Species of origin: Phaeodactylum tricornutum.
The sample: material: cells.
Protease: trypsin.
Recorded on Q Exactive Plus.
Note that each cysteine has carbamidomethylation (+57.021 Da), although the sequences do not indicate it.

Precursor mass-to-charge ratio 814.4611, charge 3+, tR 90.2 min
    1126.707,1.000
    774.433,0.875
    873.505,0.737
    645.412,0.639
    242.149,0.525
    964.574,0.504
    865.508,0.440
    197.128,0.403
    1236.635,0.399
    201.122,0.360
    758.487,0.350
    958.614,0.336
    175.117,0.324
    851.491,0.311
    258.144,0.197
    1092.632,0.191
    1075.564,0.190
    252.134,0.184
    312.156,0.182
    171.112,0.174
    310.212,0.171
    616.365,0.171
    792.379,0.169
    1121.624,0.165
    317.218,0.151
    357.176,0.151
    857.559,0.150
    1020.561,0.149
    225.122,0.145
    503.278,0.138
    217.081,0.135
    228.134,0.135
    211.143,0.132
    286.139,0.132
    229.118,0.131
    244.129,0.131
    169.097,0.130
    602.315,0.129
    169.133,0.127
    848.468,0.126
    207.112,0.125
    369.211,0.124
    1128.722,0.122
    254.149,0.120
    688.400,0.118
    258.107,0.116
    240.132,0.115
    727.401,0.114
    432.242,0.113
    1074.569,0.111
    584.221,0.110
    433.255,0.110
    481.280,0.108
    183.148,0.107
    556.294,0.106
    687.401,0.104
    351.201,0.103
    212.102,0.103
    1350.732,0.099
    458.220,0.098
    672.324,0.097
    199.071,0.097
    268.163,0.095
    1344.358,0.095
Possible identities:
  LQGEKPVLVQLDTFVSAIADAVK, probability 0.99
Mods: none
Chemical formula: C111H185N27O34
Mass error: +1.5 ppm
Matched intensity: 44%
Organism: Phaeodactylum tricornutum
Order not fixed by the main ion series: L1-Q2, G3-K5, P6-L8, A21-K23
Peak assignments: y8 (774.43), y9 (873.51), b2 (242.15), b9 (964.57), b8 (865.51), y12 (1236.64), internal VSA (258.14), b10 (1092.63), internal PVL (310.21), y6 (616.37), y11 (1121.62), y3 (317.22), internal QLD (357.18), y10 (1020.56), b2-NH3 (225.12), y5 (503.28), internal DAV (286.14), b8-NH3 (848.47), internal ADA (258.11), internal VSA-H2O (240.13), y4 (432.24), b8²⁺ (433.26), b5 (556.29), y7 (687.40), internal QLDT (458.22)